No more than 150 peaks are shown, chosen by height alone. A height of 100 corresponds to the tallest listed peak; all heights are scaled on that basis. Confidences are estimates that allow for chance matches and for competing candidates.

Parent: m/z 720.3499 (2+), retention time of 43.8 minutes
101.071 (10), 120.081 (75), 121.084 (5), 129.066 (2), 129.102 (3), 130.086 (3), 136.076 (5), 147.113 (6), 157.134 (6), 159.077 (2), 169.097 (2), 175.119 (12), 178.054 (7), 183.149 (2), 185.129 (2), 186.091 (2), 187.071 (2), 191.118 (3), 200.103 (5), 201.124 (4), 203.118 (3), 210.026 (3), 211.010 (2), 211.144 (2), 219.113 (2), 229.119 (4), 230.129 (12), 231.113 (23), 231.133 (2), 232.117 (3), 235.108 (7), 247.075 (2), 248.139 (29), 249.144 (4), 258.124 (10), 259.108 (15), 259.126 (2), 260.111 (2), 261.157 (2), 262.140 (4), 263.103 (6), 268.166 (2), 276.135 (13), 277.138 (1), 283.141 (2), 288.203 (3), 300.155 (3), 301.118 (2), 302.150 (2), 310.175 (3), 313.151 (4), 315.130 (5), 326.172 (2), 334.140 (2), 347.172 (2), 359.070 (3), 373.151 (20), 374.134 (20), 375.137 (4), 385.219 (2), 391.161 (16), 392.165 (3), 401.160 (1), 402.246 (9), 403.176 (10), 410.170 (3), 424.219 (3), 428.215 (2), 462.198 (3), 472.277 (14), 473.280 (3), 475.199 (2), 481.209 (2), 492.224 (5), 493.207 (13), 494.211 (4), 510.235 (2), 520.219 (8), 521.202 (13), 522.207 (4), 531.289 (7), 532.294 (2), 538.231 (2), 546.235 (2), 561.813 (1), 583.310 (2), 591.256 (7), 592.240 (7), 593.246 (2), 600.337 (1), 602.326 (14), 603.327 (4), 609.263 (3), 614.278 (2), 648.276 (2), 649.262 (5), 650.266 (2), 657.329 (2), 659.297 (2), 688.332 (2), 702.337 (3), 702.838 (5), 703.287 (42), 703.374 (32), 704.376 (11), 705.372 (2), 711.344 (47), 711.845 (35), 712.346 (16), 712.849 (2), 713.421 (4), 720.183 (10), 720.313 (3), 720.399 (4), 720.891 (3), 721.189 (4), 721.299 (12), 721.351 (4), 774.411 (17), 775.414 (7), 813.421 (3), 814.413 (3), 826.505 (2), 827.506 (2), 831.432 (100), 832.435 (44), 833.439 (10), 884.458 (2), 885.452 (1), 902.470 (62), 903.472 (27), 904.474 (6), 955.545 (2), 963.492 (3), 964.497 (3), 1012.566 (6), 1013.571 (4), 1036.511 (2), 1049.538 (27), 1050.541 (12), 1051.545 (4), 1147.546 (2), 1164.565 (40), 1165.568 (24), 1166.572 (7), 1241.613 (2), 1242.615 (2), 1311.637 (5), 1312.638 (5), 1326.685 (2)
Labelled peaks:
101.071: a1
120.081: imm F
121.084: imm F 13C
129.066: int(AG)
175.119: y1
191.118: int(FA-CO)
200.103: int(AGA)
219.113: int(FA)
235.108: int(FD-CO)
248.139: a2
249.144: a2 13C
258.124: b2-H2O
259.108: b2-NH3
259.126: b2-H2O 13C
260.111: b2-NH3 13C
263.103: int(FD)
276.135: b2
277.138: b2 13C
288.203: y2
315.130: int(AEN)
334.140: int(DFA)
347.172: int(FAGA)
373.151: b3-H2O
374.134: b3-NH3
375.137: b3-NH3 13C
385.219: y3-NH3
391.161: b3
392.165: b3 13C
402.246: y3
410.170: int(FDF)
428.215: int(AENL)
481.209: int(FDFA)
510.235: a4
520.219: b4-H2O
521.202: b4-NH3
522.207: b4-NH3 13C
531.289: y4
532.294: y4 13C
538.231: b4
591.256: b5-H2O
592.240: b5-NH3
593.246: b5-NH3 13C
602.326: y5
603.327: y5 13C
609.263: b5
648.276: b6-H2O
649.262: b6-NH3
650.266: b6-NH3 13C
703.374: y6
704.376: y6 13C
711.344: precursor-H2O 2+
711.845: precursor-H2O 2+ 13C
712.346: precursor-H2O 2+ 13C2
712.849: precursor-H2O 2+ 13C3
774.411: y7
775.414: y7 13C
813.421: y8-H2O
814.413: y8-NH3
831.432: y8
832.435: y8 13C
833.439: y8 13C2
884.458: y9-H2O
902.470: y9
903.472: y9 13C
904.474: y9 13C2
1049.538: y10
1050.541: y10 13C
1051.545: y10 13C2
1147.546: y11-NH3
1164.565: y11
1165.568: y11 13C
1166.572: y11 13C2
1311.637: y12
1312.638: y12 13C
Match: QFDFAGATAENLR
Confidence: 99%
Backbone bonds with an ion: 12 of 12 | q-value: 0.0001 | From protein: Histidinol dehydrogenase (hisD, P73058) | Protein positions: 54-66 | Species: Synechocystis sp. | Measured neutral mass: 1438.685 Da

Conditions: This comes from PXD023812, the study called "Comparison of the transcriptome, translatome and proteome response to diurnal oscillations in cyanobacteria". Derived from Synechocystis sp. PCC 6803 substr. GT-I. Conditions of this sample: strain: PCC 6803 substrain GT-I; material: cells; medium: BG-11; setting: turbidostat photobioreactor, artificial day-night light regime, 7% CO2. The proteins underwent trypsin digestion. Acquisition: HCD on Q Exactive HF.